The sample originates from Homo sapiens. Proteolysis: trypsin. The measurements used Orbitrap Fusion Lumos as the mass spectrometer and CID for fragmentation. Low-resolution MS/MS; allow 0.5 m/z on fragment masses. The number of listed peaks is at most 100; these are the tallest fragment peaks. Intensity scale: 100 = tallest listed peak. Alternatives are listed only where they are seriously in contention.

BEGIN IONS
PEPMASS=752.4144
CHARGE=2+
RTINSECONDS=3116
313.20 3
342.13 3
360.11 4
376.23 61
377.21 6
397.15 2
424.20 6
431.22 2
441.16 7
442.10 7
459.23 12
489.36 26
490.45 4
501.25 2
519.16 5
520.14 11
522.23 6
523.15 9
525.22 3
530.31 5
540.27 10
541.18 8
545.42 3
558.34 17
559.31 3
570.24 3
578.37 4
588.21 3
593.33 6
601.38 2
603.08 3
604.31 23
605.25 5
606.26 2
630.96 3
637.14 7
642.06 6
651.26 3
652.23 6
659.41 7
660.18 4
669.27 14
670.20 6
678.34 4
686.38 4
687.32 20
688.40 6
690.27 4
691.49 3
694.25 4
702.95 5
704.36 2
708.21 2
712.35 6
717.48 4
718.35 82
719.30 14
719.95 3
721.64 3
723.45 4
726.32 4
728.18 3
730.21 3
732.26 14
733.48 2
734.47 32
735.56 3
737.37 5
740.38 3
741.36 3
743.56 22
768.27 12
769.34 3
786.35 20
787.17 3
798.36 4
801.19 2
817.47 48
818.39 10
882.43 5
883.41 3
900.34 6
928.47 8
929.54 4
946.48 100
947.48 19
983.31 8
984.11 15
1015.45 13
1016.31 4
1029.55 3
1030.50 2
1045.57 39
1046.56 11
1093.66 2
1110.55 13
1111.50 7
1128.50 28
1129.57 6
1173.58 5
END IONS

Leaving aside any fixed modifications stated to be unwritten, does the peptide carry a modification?
Yes, this peptide has a TMT 6/10/11-plex tag on K12.

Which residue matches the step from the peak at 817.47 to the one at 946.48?
It works out to 129.01, which fits glutamate (E) (residue mass 129.04).

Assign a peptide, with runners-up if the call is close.
* VSGSQVEVNDIK[TMT6plex] (almost certain)

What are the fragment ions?
376.23 y1, 489.36 y2, 604.31 y3, 718.35 y4, 817.47 y5, 946.48 y6, 1045.57 y7, 1173.58 y8, 459.23 b5, 558.34 b6, 687.32 b7, 786.35 b8, 900.34 b9, 1015.45 b10, 1128.50 b11, 928.47 y6-H2O, 313.20 b4-H2O, 441.16 b5-H2O, 540.27 b6-H2O, 669.27 b7-H2O, 768.27 b8-H2O, 882.43 b9-H2O, 1110.55 b11-H2O, 431.22 a5, 743.56 precursor-H2O^2, 377.21 y1 M+1, 490.45 y2 M+1, 559.31 b6 M+1, 605.25 y3 M+1, 688.40 b7 M+1, 719.30 y4 M+1, 787.17 b8 M+1, 818.39 y5 M+1, 947.48 y6 M+1, 1016.31 b10 M+1, 1046.56 y7 M+1, 1129.57 b11 M+1

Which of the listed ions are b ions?
b5, b6, b7, b8, b9, b10 and b11.